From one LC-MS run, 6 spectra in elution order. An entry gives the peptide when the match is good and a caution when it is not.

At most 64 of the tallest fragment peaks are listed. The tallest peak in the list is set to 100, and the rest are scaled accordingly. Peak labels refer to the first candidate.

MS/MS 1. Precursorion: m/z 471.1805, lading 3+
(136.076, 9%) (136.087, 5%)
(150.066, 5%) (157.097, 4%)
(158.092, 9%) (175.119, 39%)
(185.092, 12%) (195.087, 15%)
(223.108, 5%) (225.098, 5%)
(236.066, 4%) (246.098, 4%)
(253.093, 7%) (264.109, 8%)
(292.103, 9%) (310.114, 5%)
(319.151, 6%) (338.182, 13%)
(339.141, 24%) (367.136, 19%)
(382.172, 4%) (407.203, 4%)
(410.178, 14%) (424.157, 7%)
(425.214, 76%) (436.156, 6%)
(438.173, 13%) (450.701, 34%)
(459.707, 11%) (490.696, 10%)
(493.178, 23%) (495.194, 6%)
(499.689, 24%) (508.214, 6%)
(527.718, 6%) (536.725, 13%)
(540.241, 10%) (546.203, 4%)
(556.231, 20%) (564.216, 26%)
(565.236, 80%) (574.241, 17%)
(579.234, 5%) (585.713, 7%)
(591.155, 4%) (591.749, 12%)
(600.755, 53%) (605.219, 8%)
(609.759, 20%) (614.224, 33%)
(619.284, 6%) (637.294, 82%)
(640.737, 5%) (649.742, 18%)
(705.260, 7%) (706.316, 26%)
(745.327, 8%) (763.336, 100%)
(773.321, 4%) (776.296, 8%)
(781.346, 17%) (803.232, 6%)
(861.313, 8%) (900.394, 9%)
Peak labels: 136.076 [Y immonium], 157.097 [a2], 158.092 [y1-NH3], 175.119 [y1], 185.092 [b2], 195.087 [internal HG], 225.098 [internal DH-CO], 253.093 [internal DH], 310.114 [internal GDH], 319.151 [y5^2+], 338.182 [y2], 367.136 [internal GGDH], 382.172 [y7-H3PO4^2+], 407.203 [y3-H2O], 425.214 [y3], 450.701 [y8-H3PO4^2+], 499.689 [y8^2+], 508.214 [y9-H3PO4^2+], 536.725 [y10-H3PO4^2+], 540.241 [y4], 565.236 [y11-H3PO4^2+], 585.713 [y10^2+], 600.755 [y12-H3PO4^2+], 605.219 [y11-H2O^2+], 614.224 [y11^2+], 619.284 [y5-H2O], 637.294 [y5], 640.737 [y12-H2O^2+], 649.742 [y12^2+], 706.316 [y6-H3PO4], 763.336 [y7-H3PO4], 861.313 [y7], 900.394 [y8-H3PO4]
Call: (ac)-AAGGDHGS(ph)PDSYR (confidence 99%)
Molecular formula: C54H79N18O25P
Explained intensity: 70%
Source protein: Adenylosuccinate lyase (ADSL, P30566)
Taxon: Homo sapiens

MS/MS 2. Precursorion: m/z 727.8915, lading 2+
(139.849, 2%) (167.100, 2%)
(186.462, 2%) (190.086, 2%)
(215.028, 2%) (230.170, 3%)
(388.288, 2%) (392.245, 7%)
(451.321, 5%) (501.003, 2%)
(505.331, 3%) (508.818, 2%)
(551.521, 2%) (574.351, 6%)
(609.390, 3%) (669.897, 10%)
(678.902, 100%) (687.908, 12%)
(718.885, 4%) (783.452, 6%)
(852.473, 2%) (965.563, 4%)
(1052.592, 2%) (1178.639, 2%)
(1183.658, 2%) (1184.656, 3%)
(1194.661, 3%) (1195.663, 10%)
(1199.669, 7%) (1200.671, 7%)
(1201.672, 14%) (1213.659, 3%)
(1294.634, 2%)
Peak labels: 392.245 [b1], 451.321 [y1], 505.331 [b2], 574.351 [b3-H3PO4], 609.390 [y3], 678.902 [prec-H3PO4^2+], 718.885 [prec-H2O^2+], 783.452 [y5], 852.473 [y6-H3PO4], 965.563 [y7-H3PO4]
Call: (tmtpro)-SLS(ph)SSGTK(tmtpro) (confidence 98%)
Molecular formula: C46[13C]14H106N11[15N]4O23P
Explained intensity: 59%
Source protein: Eukaryotic translation initiation factor 2-alpha kinase 3 (EIF2AK3, Q9NZJ5)
Taxon: Homo sapiens

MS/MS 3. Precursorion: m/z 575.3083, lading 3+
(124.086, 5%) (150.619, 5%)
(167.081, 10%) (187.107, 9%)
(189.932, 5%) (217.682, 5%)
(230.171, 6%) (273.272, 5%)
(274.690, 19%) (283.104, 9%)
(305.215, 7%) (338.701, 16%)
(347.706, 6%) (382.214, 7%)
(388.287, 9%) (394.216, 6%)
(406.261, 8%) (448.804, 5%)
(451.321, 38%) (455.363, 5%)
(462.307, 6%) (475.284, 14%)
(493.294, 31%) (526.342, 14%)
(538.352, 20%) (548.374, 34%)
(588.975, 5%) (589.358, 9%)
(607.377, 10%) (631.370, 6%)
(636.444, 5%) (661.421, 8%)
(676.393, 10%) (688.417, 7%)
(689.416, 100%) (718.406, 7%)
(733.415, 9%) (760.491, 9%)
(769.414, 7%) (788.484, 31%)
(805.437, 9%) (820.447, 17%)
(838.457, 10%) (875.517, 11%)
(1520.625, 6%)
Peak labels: 187.107 [internal VS], 305.215 [intact tag], 347.706 [y4-H3PO4^2+], 406.261 [b1], 451.321 [y1], 475.284 [b2-H2O], 493.294 [b2], 538.352 [y2], 607.377 [y3-H3PO4], 661.421 [a4], 689.416 [b4], 760.491 [a5], 788.484 [b5], 838.457 [y6-H3PO4], 875.517 [b6]
Call: (tmtpro)-TSPVVSGSS(ph)SK(tmtpro) (confidence 80%) or (tmtpro)-TSPVVSGS(ph)SSK(tmtpro) (confidence 15%)
Source protein: Centrosomal protein of 170 kDa (CEP170, Q5SW79)
Taxon: Homo sapiens

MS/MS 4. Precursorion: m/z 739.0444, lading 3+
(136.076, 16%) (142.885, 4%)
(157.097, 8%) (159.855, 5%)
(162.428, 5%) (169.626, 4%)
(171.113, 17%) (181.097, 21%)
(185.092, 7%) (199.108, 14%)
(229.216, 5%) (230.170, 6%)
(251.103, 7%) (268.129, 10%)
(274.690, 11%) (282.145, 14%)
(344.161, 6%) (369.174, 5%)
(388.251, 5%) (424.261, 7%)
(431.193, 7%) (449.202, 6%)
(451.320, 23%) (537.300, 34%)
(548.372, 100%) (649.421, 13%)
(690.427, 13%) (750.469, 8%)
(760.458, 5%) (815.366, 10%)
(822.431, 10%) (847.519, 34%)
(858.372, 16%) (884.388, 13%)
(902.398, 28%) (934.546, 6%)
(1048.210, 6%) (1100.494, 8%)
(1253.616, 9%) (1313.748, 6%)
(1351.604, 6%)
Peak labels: 136.076 [Y immonium], 157.097 [internal SP-CO], 171.113 [internal PT-CO], 181.097 [internal PT-H2O], 185.092 [internal SP], 199.108 [internal PT], 251.103 [internal YS], 274.690 [y2^2+], 424.261 [y5^2+], 449.202 [internal SPTY], 451.320 [y1], 537.300 [b2-H3PO4], 548.372 [y2], 649.421 [y3], 750.469 [y4], 815.366 [b4-H2O], 822.431 [b5-H3PO4], 847.519 [y5], 902.398 [b5-H2O], 934.546 [y6], 1100.494 [b7-H2O]
Call: (tmtpro)-YS(ph)PTSPTYSPTTPK(tmtpro) (confidence 98%)
Molecular formula: C85[13C]14H154N17[15N]4O33P
Explained intensity: 72%
Source protein: DNA-directed RNA polymerase II subunit RPB1 (POLR2A, P24928)
Taxon: Homo sapiens

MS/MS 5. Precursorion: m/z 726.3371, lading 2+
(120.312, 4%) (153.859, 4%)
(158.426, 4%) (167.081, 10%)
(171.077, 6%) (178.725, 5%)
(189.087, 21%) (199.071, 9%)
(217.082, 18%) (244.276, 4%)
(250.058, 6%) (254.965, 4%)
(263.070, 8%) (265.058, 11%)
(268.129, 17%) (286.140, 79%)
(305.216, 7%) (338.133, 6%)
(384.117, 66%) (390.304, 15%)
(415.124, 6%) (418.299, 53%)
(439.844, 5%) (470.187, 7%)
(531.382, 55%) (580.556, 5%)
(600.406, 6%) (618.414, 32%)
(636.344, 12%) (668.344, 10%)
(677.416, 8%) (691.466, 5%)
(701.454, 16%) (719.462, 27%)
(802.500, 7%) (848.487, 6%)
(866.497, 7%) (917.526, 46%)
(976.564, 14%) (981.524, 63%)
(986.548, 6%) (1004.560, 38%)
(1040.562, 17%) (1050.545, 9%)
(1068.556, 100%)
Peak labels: 189.087 [y2-H3PO4], 263.070 [internal M(ox)D], 265.058 [internal PS(ph)], 286.140 [y3-H3PO4], 305.216 [intact tag], 384.117 [y3], 390.304 [a1], 418.299 [b1], 531.382 [b2], 600.406 [b3-H2O], 618.414 [b3], 691.466 [a4], 701.454 [b4-H2O], 719.462 [b4], 802.500 [b5-CH4SO], 848.487 [b5-H2O], 866.497 [b5], 917.526 [b6-CH4SO], 981.524 [b6], 1004.560 [b7-CH4SO], 1040.562 [a7], 1050.545 [b7-H2O], 1068.556 [b7]
Call: (tmtpro)-ILSTM(ox)DSPS(ph)T (confidence 80%) or (tmtpro)-ILSTM(ox)DSPST(ph) (confidence 15%)
Source protein: Acetyl-CoA carboxylase 1 (ACACA, Q13085)
Taxon: Homo sapiens

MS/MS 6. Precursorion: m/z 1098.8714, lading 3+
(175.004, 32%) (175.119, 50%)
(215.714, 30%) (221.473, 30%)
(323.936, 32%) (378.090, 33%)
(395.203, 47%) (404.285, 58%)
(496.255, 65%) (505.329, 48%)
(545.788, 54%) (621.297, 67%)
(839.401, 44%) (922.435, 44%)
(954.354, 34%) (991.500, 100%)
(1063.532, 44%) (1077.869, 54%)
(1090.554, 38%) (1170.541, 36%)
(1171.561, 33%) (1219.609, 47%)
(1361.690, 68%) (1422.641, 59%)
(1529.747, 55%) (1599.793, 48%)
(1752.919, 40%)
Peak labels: 175.119 [y1], 395.203 [y3], 404.285 [b1], 505.329 [b2], 621.297 [y5], 839.401 [y7], 922.435 [y8-CH4SO], 991.500 [b7], 1090.554 [b8], 1219.609 [b9], 1361.690 [b11], 1422.641 [y12], 1599.793 [y15-CH4SO]
Call: (tmtpro)-VTAGNDEVEAAAQAAGIHDAIM(ox)AFPEGYR (confidence 90%)
Molecular formula: C136[13C]7H221N37[15N]2O48S
Explained intensity: 56%
Source protein: ATP-binding cassette sub-family B member 6 (ABCB6, Q9NP58)
Taxon: Homo sapiens

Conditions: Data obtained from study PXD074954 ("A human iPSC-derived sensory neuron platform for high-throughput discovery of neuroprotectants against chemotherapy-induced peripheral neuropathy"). The sample comes from Homo sapiens. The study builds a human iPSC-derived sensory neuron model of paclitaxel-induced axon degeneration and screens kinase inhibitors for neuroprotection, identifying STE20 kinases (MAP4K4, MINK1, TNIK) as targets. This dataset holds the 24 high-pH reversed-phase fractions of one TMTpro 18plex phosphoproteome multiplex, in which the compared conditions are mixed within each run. Experimental condition: run type: fraction series; extract: Fe-NTA phosphopeptide enrichment; fraction: 1. The proteins underwent trypsin digestion. Instrument: Orbitrap Ascend; fragmentation: HCD.